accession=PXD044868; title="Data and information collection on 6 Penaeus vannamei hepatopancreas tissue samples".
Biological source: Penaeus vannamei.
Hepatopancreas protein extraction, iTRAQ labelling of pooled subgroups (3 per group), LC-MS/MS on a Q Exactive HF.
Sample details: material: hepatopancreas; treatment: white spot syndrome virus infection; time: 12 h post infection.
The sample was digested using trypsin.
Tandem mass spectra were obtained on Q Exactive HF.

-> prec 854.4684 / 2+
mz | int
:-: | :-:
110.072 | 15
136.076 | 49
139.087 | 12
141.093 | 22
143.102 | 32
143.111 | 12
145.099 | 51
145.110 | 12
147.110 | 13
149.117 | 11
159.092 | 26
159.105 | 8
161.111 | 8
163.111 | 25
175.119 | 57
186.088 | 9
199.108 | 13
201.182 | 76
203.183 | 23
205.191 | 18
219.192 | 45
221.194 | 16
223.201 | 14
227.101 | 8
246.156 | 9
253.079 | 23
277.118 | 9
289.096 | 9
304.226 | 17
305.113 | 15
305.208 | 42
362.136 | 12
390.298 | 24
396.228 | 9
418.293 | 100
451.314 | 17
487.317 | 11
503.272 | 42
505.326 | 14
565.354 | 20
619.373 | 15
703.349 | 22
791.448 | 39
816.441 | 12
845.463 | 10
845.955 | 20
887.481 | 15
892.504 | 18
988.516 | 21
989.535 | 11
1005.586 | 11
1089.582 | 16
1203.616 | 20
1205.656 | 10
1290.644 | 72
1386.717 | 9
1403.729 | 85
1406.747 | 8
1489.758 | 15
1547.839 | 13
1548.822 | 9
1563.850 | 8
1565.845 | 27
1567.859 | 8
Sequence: [iTRAQ8plex]-ISNTTAIAEAWAR
Certainty: 0.50
Also possible: [iTRAQ8plex]-LSNTTAIAEAWAR (confidence 0.50)
Neutral mass: 1706.922 Da
Labelled peaks, assuming the first:
immonium W	159.092
y1+	175.119
y2+	246.156
a1+	390.298
b1+	418.293
b2-H2O+	487.317
y4+	503.272
b2+	505.326
b3+	619.373
y6+	703.349
y7+	816.441
precursor-H2O++	845.463
precursor-NH3++	845.955
y8+	887.481
b6+	892.504
y9+	988.516
b7+	1005.586
y10+	1089.582
y11+	1203.616
b9+	1205.656
y12+	1290.644